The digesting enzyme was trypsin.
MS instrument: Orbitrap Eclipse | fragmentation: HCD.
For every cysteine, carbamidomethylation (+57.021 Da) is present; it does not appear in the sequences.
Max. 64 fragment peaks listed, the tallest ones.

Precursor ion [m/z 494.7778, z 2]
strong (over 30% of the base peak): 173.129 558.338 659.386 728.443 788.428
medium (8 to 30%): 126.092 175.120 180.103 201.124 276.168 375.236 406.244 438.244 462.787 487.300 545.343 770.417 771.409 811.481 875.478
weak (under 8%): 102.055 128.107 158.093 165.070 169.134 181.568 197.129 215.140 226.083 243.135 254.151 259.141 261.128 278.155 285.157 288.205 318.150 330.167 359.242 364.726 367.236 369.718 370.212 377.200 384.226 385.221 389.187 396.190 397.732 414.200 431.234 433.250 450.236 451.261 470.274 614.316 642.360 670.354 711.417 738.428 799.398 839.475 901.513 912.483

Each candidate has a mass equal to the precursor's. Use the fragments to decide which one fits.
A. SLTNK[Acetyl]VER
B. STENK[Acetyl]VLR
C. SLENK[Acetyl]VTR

C = SLENK[Acetyl]VTR. Matched b and y ions per candidate: 5 for A, 4 for B and 11 for C.

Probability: 99%
Ion assignments: 175.120 y1+; 276.168 y2+; 375.236 y3+; 545.343 y4+; 659.386 y5+; 788.428 y6+; 901.513 y7+; 451.261 y7++; 201.124 b2+; 330.167 b3+; 614.316 b5+; 158.093 y1-NH3+; 259.141 y2-NH3+; 642.360 y5-NH3+; 770.417 y6-H2O+; 771.409 y6-NH3+; 173.129 a2+; 215.140 internal-LE-CO; 243.135 internal-LE; 285.157 internal-NK[Acetyl]; 384.226 internal-NK[Acetyl]V; 396.190 internal-ENK[Acetyl]-H2O; 414.200 internal-ENK[Acetyl]; 102.055 Imm-E; 126.092 Imm-K(ac)-NH3